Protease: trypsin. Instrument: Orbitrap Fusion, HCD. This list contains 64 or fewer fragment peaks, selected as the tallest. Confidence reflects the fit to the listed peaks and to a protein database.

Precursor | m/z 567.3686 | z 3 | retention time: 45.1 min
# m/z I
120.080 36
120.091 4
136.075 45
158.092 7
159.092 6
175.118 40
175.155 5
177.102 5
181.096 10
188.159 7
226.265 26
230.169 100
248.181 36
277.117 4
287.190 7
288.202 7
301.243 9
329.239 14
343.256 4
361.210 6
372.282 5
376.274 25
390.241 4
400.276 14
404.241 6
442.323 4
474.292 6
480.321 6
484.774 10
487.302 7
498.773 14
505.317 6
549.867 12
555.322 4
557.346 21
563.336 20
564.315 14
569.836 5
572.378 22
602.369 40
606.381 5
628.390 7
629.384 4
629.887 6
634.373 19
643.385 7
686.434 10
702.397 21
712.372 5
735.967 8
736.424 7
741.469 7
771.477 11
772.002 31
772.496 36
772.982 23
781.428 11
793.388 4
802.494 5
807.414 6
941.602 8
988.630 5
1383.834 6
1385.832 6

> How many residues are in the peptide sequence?
9 amino acid residues.

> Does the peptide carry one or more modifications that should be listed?
Yes, the peptide bears a TMT 6/10/11-plex tag on the N-terminus, deamidation on N3, a TMT 6/10/11-plex tag on K6 and a TMT 6/10/11-plex tag on K9.

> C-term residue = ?
Lysine (K).

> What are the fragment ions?
376.27: y1
505.32: y2
602.37: y3
480.32: y4^2+
572.38: y6^2+
629.89: y7^2+
686.43: y8^2+
329.24: b1
442.32: b2
557.35: b3
628.39: b4
741.47: b5
549.87: b6^2+
487.30: y2-H2O
301.24: a1
230.17: tag ion

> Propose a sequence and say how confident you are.
(tmt)-VLN(deam)ALK(tmt)PEK(tmt) (99%)

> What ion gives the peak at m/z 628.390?
mz=628.390; ion=b4; description=the first 4 residues (VLNA), charge 1+

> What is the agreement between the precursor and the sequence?
By calculation the m/z is 567.3690, which means an error of -0.7 ppm.